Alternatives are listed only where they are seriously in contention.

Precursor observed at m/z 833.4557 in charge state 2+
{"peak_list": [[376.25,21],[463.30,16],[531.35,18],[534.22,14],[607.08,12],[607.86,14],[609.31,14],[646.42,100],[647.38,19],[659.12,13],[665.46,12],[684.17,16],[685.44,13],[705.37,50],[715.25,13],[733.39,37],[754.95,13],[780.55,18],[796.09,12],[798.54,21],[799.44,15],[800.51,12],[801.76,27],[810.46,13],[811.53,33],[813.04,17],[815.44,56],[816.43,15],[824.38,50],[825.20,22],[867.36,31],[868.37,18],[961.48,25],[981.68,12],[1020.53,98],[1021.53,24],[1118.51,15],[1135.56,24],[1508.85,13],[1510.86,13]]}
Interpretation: (+229.16)-TTVDSVEGNASK(+229.16)
How sure: 0.99
Modifications: a TMT 6/10/11-plex tag on the N-terminus and a TMT 6/10/11-plex tag on K12
Chemical formula: C64[13C]8H122N16[15N]2O26
Calculated mass: 1664.8987 Da
Share of listed intensity explained: 54%
Cleavages seen: 7 of 11
Species: Homo sapiens
Measured neutral mass: 1664.897 Da
Annotated peaks: [(376.25, "y_1"), (463.30, "y_2"), (531.35, "b_3"), (534.22, "y_3"), (646.42, "b_4"), (647.38, "b_4 iso1"), (705.37, "y_5"), (715.25, "b_5-H2O"), (733.39, "b_5"), (824.38, "p-H2O++"), (961.48, "b_7"), (1020.53, "y_8"), (1021.53, "y_8 iso1"), (1118.51, "y_9-NH3"), (1135.56, "y_9")]

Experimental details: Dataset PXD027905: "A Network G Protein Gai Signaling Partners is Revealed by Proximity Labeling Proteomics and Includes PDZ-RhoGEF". The sample derives from Homo sapiens. Protein digestion was performed with trypsin. Precursors were fragmented using CID; instrument: Orbitrap Fusion. The fragment scans are low resolution (about ±0.5 m/z).